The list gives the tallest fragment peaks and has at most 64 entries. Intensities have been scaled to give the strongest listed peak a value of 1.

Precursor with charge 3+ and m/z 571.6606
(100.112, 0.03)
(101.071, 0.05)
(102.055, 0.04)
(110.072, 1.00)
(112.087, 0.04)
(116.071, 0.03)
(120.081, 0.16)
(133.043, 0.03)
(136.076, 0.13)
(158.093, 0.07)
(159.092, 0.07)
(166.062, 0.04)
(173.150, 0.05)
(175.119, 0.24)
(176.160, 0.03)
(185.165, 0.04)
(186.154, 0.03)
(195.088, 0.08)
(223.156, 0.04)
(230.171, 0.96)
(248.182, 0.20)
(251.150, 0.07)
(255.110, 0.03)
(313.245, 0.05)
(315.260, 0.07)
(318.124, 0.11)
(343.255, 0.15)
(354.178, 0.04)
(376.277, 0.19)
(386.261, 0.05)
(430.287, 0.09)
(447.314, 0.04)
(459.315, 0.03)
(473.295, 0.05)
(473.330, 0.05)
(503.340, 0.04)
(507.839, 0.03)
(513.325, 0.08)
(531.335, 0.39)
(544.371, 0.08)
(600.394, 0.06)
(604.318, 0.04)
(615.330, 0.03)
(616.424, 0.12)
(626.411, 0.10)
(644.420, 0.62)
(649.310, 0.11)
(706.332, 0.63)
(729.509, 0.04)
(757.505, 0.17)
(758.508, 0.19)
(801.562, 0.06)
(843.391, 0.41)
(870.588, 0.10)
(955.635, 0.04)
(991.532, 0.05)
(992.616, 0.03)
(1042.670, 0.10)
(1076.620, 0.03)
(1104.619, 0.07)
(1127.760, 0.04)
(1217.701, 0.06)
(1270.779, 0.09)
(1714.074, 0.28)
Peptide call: [TMT6plex]-LSTLILHGGGTVC[Carbamidomethyl]R - 0.99
Molecular formula: C71[13C]4H130N21[15N]O21S; Precursor error: -0.4 ppm; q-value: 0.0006; Source protein: Telomeric repeat-binding factor 2-interacting protein 1 (TERF2IP, Q9NYB0)
Fragment matches:
m/z 175.12: y1
m/z 649.31: y6
m/z 706.33: y7
m/z 843.39: y8
m/z 343.26: b1
m/z 430.29: b2
m/z 531.34: b3
m/z 644.42: b4
m/z 757.51: b5
m/z 870.59: b6
m/z 158.09: y1-17
m/z 318.12: y2-17
m/z 513.33: b3-18
m/z 626.41: b4-18
m/z 315.26: a1
m/z 503.34: a3
m/z 616.42: a4
m/z 729.51: a5
m/z 195.09: internal-HG
m/z 223.16: internal-LH-28
m/z 251.15: internal-LH
m/z 110.07: imm. H
m/z 112.09: imm. R-17
m/z 133.04: imm. C(cam)
m/z 230.17: whole tag

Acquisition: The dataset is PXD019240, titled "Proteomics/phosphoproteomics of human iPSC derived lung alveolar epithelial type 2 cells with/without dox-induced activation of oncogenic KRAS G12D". The sample was taken from Homo sapiens. Sample details: strain: iPSC line with NKX2-1 GFP and SFTPC tdTomato reporters; material: iPSC-derived alveolar epithelial type 2 cells; genotype: doxycycline-inducible KRAS G12D in AAVS1; extract: whole proteome; tmt mix: doxycycline vs vehicle. Digestion protease: trypsin. MS used: Q Exactive HF-X. The software merged each recognised isotope cluster into one peak at charge 1.